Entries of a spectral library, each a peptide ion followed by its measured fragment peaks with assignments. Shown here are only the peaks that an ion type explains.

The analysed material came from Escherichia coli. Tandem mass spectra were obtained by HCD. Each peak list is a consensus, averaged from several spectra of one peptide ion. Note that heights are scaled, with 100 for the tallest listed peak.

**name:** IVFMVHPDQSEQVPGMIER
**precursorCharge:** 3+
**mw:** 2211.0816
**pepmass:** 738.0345
1) Mz 175.1187 Int 8 "y1"
2) Mz 185.1645 Int 36 "a2"
3) Mz 213.1594 Int 21 "b2"
4) Mz 217.0818 Int 2 "int(SE)"
5) Mz 235.1188 Int 2 "int(HP)"
6) Mz 237.1344 Int 1 "int(VH)"
7) Mz 258.1075 Int 1 "int(EQ)"
8) Mz 279.1158 Int 2 "int(FM)"
9) Mz 286.1216 Int 2 "int(PGM)"
10) Mz 304.1616 Int 2 "y2"
11) Mz 351.6832 Int 26 "y6^2"
12) Mz 360.2275 Int 4 "b3"
13) Mz 368.1748 Int 1 "int(MVH)"
14) Mz 401.2177 Int 1 "y7^2"
15) Mz 417.2454 Int 2 "y3"
16) Mz 491.2687 Int 2 "b4"
17) Mz 515.2430 Int 7 "int(FMVH)"
18) Mz 548.2870 Int 3 "y4"
19) Mz 590.3372 Int 2 "b5"
20) Mz 605.3067 Int 12 "y5"
21) Mz 633.3011 Int 2 "b11-H2O^2"
22) Mz 642.3132 Int 2 "b11^2"
23) Mz 685.3304 Int 2 "y6-NH3"
24) Mz 702.3592 Int 100 "y6"
25) Mz 706.3374 Int 2 "b12^2"
26) Mz 727.4021 Int 5 "b6"
27) Mz 743.3536 Int 2 "y13^2"
28) Mz 801.4290 Int 9 "y7"
29) Mz 802.8769 Int 3 "y14-H2O^2"
30) Mz 811.8827 Int 4 "y14^2"
31) Mz 861.4203 Int 2 "y15^2"
32) Mz 912.4635 Int 1 "y8-NH3"
33) Mz 926.9362 Int 2 "y16^2"
34) Mz 929.4865 Int 6 "y8"
35) Mz 991.4685 Int 2 "y17-H2O^2"
36) Mz 991.9617 Int 2 "y17-NH3^2"
37) Mz 1000.4708 Int 18 "y17^2"
38) Mz 1050.0095 Int 2 "y18^2"
39) Mz 1058.5275 Int 2 "y9"
40) Mz 1067.5353 Int 3 "b9"
41) Mz 1145.5642 Int 1 "y10"
42) Mz 1154.5664 Int 3 "b10"
43) Mz 1265.6034 Int 1 "b11-H2O"
44) Mz 1273.6193 Int 1 "y11"
45) Mz 1283.6072 Int 9 "b11"
46) Mz 1411.6646 Int 11 "b12"
47) Mz 1485.6978 Int 11 "y13"
48) Mz 1510.7369 Int 5 "b13"
END
P(correct): 0.99

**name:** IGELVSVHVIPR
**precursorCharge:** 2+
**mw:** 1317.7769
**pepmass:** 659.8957
1) Mz 102.0552 Int 19 "immonium E"
2) Mz 110.0714 Int 23 "immonium H"
3) Mz 143.1177 Int 11 "a2"
4) Mz 158.0920 Int 5 "y1-NH3"
5) Mz 171.1127 Int 28 "b2"
6) Mz 175.1190 Int 42 "y1"
7) Mz 187.0712 Int 9 "int(GE)"
8) Mz 215.1388 Int 10 "int(EL-CO)"
9) Mz 243.1334 Int 11 "int(EL)"
10) Mz 255.1443 Int 5 "y2-NH3"
11) Mz 272.1719 Int 33 "y2"
12) Mz 300.1547 Int 81 "b3"
13) Mz 350.2185 Int 4 "int(HVI)"
14) Mz 385.2518 Int 26 "y3"
15) Mz 399.2230 Int 17 "int(GELV)"
16) Mz 404.2453 Int 10 "y7^2"
17) Mz 413.2390 Int 19 "b4"
18) Mz 453.7788 Int 11 "y8^2"
19) Mz 484.3214 Int 22 "y4"
20) Mz 510.3225 Int 13 "y9^2"
21) Mz 512.3085 Int 5 "b5"
22) Mz 581.3306 Int 6 "b6-H2O"
23) Mz 603.3548 Int 21 "y11^2"
24) Mz 621.3827 Int 49 "y5"
25) Mz 720.4521 Int 19 "y6"
26) Mz 807.4829 Int 100 "y7"
27) Mz 835.4657 Int 9 "b8"
28) Mz 906.5526 Int 52 "y8"
29) Mz 934.5369 Int 11 "b9"
30) Mz 1019.6392 Int 15 "y9"
31) Mz 1205.7006 Int 13 "y11"
END
P(correct): 0.99

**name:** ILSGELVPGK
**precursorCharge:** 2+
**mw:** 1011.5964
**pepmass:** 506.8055
1) Mz 199.1805 Int 59 "a2"
2) Mz 204.1345 Int 8 "y2"
3) Mz 227.1752 Int 19 "b2"
4) Mz 274.1022 Int 8 "int(SGE)"
5) Mz 283.1767 Int 4 "y3-H2O"
6) Mz 300.1557 Int 3 "int(GEL)"
7) Mz 301.1868 Int 100 "y3"
8) Mz 400.2566 Int 7 "y4"
9) Mz 699.4046 Int 6 "y7"
10) Mz 786.4357 Int 38 "y8"
11) Mz 899.5302 Int 8 "y9"
END
P(correct): 0.99

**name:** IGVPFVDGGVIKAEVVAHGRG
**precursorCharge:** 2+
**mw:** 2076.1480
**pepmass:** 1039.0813
1) Mz 171.1131 Int 5 "b2"
2) Mz 217.1341 Int 7 "int(PF-CO)"
3) Mz 232.1412 Int 8 "y2"
4) Mz 245.1289 Int 14 "int(PF)"
5) Mz 459.2252 Int 21 "int(PFVD)"
6) Mz 514.3055 Int 7 "b5"
7) Mz 675.3901 Int 12 "y14^2"
8) Mz 732.8987 Int 6 "y15^2"
9) Mz 767.4190 Int 10 "b8-H2O"
10) Mz 782.4379 Int 9 "y16^2"
11) Mz 785.4232 Int 5 "b8"
12) Mz 786.4323 Int 5 "b8 iso1"
13) Mz 904.4967 Int 100 "y18^2"
14) Mz 941.5035 Int 4 "b10"
15) Mz 954.0267 Int 4 "y19^2"
16) Mz 954.5377 Int 8 "y19^2 iso1"
17) Mz 982.5496 Int 4 "y20^2"
18) Mz 1023.5726 Int 22 "y10"
19) Mz 1136.6575 Int 24 "y11"
20) Mz 1235.7273 Int 4 "y12"
21) Mz 1292.7471 Int 7 "y13"
22) Mz 1293.7295 Int 4 "y13 iso1"
23) Mz 1349.7714 Int 28 "y14"
24) Mz 1464.7987 Int 29 "y15"
25) Mz 1563.8632 Int 12 "y16"
26) Mz 1710.9387 Int 6 "y17"
27) Mz 1807.9885 Int 7 "y18"
28) Mz 1808.9795 Int 9 "y18 iso1"
END
P(correct): 0.99

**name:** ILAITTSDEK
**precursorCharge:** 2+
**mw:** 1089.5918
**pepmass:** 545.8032
1) Mz 84.0446 Int 11 "immonium E-H2O"
2) Mz 84.0810 Int 15 "immonium K-NH3"
3) Mz 86.0966 Int 100 "immonium L/I"
4) Mz 88.0395 Int 2 "immonium D"
5) Mz 102.0550 Int 5 "immonium E"
6) Mz 129.1021 Int 20 "y1-H2O"
7) Mz 130.0862 Int 10 "y1-NH3"
8) Mz 147.1127 Int 19 "y1"
9) Mz 199.1801 Int 21 "a2"
10) Mz 227.1751 Int 14 "b2"
11) Mz 258.1444 Int 8 "y2-H2O"
12) Mz 276.1550 Int 4 "y2"
13) Mz 298.2118 Int 4 "b3"
14) Mz 478.2134 Int 2 "y4"
15) Mz 579.2591 Int 2 "y5"
16) Mz 680.3083 Int 5 "y6"
17) Mz 864.4275 Int 4 "y8"
END
P(correct): 0.99